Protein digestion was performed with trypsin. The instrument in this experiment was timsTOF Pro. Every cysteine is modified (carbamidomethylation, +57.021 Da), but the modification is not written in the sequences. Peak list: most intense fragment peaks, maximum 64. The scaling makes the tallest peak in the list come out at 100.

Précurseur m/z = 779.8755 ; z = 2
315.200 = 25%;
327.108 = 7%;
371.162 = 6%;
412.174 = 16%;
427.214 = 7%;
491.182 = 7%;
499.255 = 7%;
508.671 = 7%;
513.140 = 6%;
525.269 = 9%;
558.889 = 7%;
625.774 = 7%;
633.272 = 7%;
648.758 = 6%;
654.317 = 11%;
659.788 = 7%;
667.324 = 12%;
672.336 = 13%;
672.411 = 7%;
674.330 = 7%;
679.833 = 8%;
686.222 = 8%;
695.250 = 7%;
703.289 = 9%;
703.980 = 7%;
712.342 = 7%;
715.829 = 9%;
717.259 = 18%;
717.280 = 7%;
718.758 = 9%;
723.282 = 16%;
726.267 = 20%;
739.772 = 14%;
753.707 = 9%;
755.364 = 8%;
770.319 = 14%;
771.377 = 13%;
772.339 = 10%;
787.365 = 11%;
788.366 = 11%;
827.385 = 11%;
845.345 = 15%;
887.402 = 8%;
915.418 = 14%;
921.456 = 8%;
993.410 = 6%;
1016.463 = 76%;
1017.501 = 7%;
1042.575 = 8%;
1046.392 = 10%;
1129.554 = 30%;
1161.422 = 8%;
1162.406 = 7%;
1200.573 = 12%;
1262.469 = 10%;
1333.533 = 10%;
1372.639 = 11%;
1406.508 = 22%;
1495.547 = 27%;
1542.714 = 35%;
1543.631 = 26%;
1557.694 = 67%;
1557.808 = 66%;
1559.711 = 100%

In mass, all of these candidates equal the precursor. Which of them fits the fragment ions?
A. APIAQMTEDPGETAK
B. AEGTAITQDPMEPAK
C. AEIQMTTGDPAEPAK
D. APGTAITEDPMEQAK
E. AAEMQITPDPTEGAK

B: AEGTAITQDPMEPAK. Matched b and y ion counts: 0 for A, 9 for B, 3 for C, 1 for D and 0 for E.

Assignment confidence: very high
Assignments: {"y3": 315.200, "b5-18": 412.174, "y4-17": 427.214, "b6-18": 525.269, "y6-18": 654.317, "y6": 672.336, "y13^2+": 679.833, "b8-17": 755.364, "y7-17": 770.319, "y7": 787.365, "y7 13C": 788.366, "b9": 887.402, "y8": 915.418, "y9": 1016.463, "y10": 1129.554, "y11": 1200.573}